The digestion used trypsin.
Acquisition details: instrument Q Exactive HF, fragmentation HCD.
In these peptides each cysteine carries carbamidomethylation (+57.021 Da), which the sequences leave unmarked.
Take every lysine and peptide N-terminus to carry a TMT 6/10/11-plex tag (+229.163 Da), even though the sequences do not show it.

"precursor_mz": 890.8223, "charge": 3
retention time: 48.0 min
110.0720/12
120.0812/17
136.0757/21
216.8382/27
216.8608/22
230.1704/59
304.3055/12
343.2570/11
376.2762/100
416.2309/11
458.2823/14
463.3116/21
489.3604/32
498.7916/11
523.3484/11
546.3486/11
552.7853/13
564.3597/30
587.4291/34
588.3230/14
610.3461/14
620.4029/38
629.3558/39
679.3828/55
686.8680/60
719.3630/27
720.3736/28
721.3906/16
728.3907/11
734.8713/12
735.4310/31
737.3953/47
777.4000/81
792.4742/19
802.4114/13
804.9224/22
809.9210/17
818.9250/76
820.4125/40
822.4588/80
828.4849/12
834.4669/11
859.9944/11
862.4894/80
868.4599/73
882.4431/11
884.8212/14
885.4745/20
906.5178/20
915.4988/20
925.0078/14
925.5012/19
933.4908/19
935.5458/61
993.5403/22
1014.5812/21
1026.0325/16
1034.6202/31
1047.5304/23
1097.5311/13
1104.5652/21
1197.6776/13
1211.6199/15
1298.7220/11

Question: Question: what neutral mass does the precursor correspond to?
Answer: The neutral mass is 2669.445 Da, from (m/z − 1.00728) × 3.

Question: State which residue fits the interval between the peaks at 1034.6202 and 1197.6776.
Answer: The observed gap, 163.0574, agrees with the residue mass of tyrosine (Y), 163.0633.

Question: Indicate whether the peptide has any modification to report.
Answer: Negative.

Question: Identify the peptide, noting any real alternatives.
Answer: KPGQSWDDTYVLSDMLK
Chance of being right: 99%

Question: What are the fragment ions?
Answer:
- 136.0757: Imm-Y
- 230.1704: whole tag
- 376.2762: y1
- 489.3604: y2
- 587.4291: b1
- 620.4029: y3
- 629.3558: b7++
- 686.8680: b8++
- 728.3907: b9-H2O++
- 735.4310: y4
- 737.3953: b9++
- 809.9210: b10-H2O++
- 818.9250: b10++
- 822.4588: y5
- 868.4599: b11++
- 884.8212: precursor-H2O+++
- 925.0078: b12++
- 925.5012: b12++ 13C
- 935.5458: y6
- 1026.0325: b14++
- 1034.6202: y7
- 1197.6776: y8
- 1298.7220: y9

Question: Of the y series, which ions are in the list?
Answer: y1, y2, y3, y4, y5, y6, y7, y8 and y9.

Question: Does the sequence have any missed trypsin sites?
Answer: Zero.

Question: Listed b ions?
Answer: b1, b7, b8, b9, b10, b11, b12 and b14.

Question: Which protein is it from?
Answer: eEF1A lysine and N-terminal methyltransferase (Mettl13, A0A8I5ZV13), residues 684 to 700.